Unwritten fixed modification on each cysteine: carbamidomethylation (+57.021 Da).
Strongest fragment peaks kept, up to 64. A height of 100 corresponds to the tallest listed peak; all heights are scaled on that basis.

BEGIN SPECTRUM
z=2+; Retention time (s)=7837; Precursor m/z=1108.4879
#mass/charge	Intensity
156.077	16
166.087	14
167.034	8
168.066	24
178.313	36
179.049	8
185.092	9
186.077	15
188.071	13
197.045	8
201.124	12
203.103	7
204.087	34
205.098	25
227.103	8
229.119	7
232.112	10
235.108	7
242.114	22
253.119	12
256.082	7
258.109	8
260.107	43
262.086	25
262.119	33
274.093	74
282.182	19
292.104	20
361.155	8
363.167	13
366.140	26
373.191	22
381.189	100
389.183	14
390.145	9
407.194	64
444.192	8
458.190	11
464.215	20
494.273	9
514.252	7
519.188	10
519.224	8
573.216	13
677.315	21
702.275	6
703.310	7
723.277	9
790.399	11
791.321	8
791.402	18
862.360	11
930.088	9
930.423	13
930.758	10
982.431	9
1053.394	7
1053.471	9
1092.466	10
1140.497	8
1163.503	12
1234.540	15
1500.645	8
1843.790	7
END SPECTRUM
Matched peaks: 260.107 is b2, 262.119 is y2, 205.098 is y1, 373.191 is b3, 464.215 is y4, 1234.540 is b12, 573.216 is internal PSASDD, 363.167 is y3, 1163.503 is b11, 458.190 is internal PSASD, 1092.466 is b10, 232.112 is a2, 982.431 is y9, 1053.471 is y10, 361.155 is internal TCV, 1843.790 is y18
Hits: {"VCLPSASDDFAAGTTCVTTGW": "90%"}
Elemental formula: C94H142N24O34S2 | Theoretical neutral mass: 2214.9562 Da | Explained intensity: 24% | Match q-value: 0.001 | Observed mass: 2214.961 Da | Residues whose order the peaks leave open: V1-C2, P4-F10, G13-V17

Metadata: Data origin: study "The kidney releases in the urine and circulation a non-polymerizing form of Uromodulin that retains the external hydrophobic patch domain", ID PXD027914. Sample source (organism): Homo sapiens. Cleavage enzyme: chymotrypsin. Frag. method: HCD.